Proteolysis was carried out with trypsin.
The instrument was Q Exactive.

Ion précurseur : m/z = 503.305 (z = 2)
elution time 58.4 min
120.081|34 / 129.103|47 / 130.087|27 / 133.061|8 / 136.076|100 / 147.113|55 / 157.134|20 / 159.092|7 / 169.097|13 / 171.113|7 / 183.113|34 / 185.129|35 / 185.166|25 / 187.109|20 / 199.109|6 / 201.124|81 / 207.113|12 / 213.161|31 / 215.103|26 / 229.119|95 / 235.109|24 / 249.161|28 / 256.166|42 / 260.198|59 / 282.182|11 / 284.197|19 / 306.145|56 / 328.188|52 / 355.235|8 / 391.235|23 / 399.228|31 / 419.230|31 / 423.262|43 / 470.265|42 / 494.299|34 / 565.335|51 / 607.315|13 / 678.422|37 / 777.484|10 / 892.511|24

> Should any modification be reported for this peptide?
No, none to report.

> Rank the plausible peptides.
IDVLAAYIK - 0.99

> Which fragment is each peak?
- 129.103: y1-H2O
- 130.087: y1-NH3
- 136.076: immonium Y
- 147.113: y1
- 157.134: internal LA-CO
- 185.129: internal LA
- 185.166: internal VL-CO
- 187.109: internal DV-CO
- 201.124: a2
- 207.113: internal AY-CO
- 213.161: internal VL
- 215.103: internal DV
- 229.119: b2
- 235.109: internal AY
- 256.166: internal LAA
- 260.198: y2
- 284.197: internal VLA
- 306.145: internal AAY
- 328.188: b3
- 355.235: internal VLAA
- 399.228: internal DVLA
- 419.230: internal LAAY
- 423.262: y3
- 494.299: y4
- 565.335: y5
- 678.422: y6
- 777.484: y7
- 892.511: y8

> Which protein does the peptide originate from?
Rhodanese domain-containing protein (HMPREF9195_01707, A0AA87NT87, Treponema medium), residues 405 to 413.

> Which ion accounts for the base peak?
Peak m/z 136.076 -> immonium Y: the immonium ion of tyrosine.

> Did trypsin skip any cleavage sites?
None.